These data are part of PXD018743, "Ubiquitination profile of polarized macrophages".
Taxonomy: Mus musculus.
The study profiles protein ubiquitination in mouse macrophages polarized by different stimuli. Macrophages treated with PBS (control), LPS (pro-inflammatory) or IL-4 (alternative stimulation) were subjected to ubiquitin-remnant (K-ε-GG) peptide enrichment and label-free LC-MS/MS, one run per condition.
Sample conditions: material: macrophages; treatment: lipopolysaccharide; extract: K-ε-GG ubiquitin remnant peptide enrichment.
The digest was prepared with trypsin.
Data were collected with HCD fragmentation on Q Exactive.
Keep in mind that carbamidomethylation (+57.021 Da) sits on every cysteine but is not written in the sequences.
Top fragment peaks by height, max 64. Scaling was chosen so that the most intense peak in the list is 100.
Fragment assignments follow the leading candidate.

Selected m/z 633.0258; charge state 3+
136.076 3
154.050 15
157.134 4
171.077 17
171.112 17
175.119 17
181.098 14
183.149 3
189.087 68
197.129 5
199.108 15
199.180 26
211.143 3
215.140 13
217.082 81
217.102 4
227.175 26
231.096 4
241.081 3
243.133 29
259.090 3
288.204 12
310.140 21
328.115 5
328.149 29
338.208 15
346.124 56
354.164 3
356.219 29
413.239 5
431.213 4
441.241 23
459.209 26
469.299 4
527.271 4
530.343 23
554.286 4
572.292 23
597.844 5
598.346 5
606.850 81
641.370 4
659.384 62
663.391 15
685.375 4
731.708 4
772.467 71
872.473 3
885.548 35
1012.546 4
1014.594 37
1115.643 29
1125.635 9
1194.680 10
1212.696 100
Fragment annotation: 175.119 [y1 +R], 288.204 [y2 +L], 530.343 [y3 +K[GG]], 659.384 [y4 +E], 772.467 [y5 +I], 885.548 [y6 +I], 1014.594 [y7 +E], 1115.643 [y8 +T], 1212.696 [y9 +P], 606.850 [y9++], 663.391 [y10++ +I], 217.082 [b2 +SE], 346.124 [b3 +E], 459.209 [b4 +I], 572.292 [b5 +L], 685.375 [b6 +I], 641.370 [y4-H2O], 1194.680 [y9-H2O], 597.844 [y9-H2O++], 328.115 [b3-H2O], 554.286 [b5-H2O], 189.087 [a2], 431.213 [a4], 171.112 [int. PT-CO], 181.098 [int. PT-H2O], 183.149 [int. IP-CO], 199.108 [int. PT], 199.180 [int. IL-CO], 211.143 [int. IP], 215.140 [int. EI-CO], 227.175 [int. IL], 231.096 [int. TE], 241.081 [int. EE-H2O], 243.133 [int. EI], 259.090 [int. EE], 310.140 [int. PTE-H2O], 328.149 [int. PTE], 338.208 [int. EIL-H2O], 356.219 [int. EIL], 469.299 [int. EILI], 598.346 [y9-H2O++ M+1]
Leading candidate: SEEILIPTEIIEK[GG]LR
Assignment confidence: very strong, 99%
PTMs: a diglycine remnant of ubiquitin on K13
Formula: C84H145N21O28
Precursor mass error: -0.6 ppm
Share of listed intensity explained: 91%
Bond coverage: 13 of 14
Source protein: C3H1-type domain-containing protein (Zc3h7a, Q3UBH9)
Residues: 78-92
Organism: Mus musculus
Order not fixed by the main ion series: S1-E2